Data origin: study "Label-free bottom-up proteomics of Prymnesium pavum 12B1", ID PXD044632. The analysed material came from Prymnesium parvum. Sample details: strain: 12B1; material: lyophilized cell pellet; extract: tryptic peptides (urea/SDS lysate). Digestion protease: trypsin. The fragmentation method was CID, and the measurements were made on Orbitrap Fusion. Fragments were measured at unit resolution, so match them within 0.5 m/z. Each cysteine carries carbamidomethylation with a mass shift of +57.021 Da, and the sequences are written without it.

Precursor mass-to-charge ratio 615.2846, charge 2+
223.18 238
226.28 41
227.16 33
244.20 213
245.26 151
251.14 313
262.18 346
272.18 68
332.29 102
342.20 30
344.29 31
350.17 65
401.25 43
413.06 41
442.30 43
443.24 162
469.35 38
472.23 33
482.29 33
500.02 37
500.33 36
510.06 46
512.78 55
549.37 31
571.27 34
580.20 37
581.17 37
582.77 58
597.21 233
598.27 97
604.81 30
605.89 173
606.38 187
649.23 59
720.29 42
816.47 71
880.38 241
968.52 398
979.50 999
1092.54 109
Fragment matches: 223.18 (a_2) | 244.20 (y_2-H2O) | 251.14 (b_2) | 262.18 (y_2) | 332.29 (b_3-H2O) | 350.17 (b_3) | 482.29 (a_4) | 510.06 (b_4) | 606.38 (precursor-H2O²⁺) | 649.23 (y_6) | 720.29 (y_7) | 880.38 (y_8) | 968.52 (b_9) | 979.50 (y_9) | 1092.54 (y_10)
Assignment: HIVCANTGDSR, probability 99%
PTMs: only the fixed ones; Molecular formula: C48H80N18O18S; Monoisotopic mass: 1228.5619 Da; Precursor mass error: -5.9 ppm; Explained intensity: 67%; Protein: PPM-type phosphatase domain-containing protein (AB1Y20_010151, A0AB34K2U0); Protein positions: 140-150; Neutral mass: 1228.555 Da